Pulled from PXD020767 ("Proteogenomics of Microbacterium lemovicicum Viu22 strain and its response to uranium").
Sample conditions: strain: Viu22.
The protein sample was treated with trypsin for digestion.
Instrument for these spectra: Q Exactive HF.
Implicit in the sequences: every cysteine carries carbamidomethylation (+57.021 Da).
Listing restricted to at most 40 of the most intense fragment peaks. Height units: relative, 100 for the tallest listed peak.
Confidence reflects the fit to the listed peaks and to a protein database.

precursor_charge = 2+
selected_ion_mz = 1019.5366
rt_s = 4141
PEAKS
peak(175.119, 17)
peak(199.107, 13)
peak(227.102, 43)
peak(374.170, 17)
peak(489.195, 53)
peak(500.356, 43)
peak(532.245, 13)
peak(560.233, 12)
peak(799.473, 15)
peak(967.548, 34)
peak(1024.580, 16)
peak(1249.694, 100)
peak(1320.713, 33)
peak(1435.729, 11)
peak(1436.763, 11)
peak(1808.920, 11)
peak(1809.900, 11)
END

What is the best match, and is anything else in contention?
TKPEFDAPQGPAPSDLVIR, 99%

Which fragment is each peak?
mz,ion
175.119,y1
199.107,internal PE-CO
227.102,internal PE
374.170,internal PEF
489.195,internal PEFD
500.356,y4
560.233,internal PEFDA
799.473,y7
967.548,y9
1024.580,y10
1249.694,y12
1320.713,y13
1808.920,y17